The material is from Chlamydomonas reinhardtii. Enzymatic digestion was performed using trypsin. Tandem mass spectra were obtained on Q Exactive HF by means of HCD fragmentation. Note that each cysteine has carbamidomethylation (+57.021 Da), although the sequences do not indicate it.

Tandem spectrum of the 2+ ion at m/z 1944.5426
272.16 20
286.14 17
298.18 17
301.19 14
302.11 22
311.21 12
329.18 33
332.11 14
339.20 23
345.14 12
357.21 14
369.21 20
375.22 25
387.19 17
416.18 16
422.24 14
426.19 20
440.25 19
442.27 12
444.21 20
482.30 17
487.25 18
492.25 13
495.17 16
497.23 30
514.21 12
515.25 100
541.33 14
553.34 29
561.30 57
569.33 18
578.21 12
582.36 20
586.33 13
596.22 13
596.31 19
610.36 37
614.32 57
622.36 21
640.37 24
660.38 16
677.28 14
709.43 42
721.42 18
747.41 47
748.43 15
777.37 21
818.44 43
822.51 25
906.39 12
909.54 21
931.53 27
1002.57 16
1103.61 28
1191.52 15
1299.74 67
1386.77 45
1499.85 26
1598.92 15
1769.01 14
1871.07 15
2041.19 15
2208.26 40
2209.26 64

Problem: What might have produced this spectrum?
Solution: DAVTGAVYTDDTVASTLPAGLTGLVLSPVTALASVWDLK
P(correct): 99%
Next best: nothing close

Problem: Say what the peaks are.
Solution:
AVT internal 272.16
b3+ 286.14
LSP internal 298.18
WD internal 302.11
AVTG internal 329.18
TDD internal 332.11
LPAG internal 339.20
y3-H2O+ 357.21
PVTA internal 369.21
y3+ 375.22
b4+ 387.19
PAGLT internal 440.25
b5+ 444.21
PVTAL internal 482.30
a6+ 487.25
YTDD internal 495.17
b6+ 515.25
PVTALA internal 553.34
y4+ 561.30
b7-H2O+ 596.31
b7+ 614.32
y6+ 747.41
b8+ 777.37
y7+ 818.44
y8+ 931.53
y9+ 1002.57
y10+ 1103.61
b12-H2O+ 1191.52
y12+ 1299.74
y13+ 1386.77
y14+ 1499.85
y15+ 1598.92
y17+ 1769.01
y22+ 2208.26
y22+ 13C 2209.26

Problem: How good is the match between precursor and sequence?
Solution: The calculated m/z is 1944.5301, so the error is +6.4 ppm.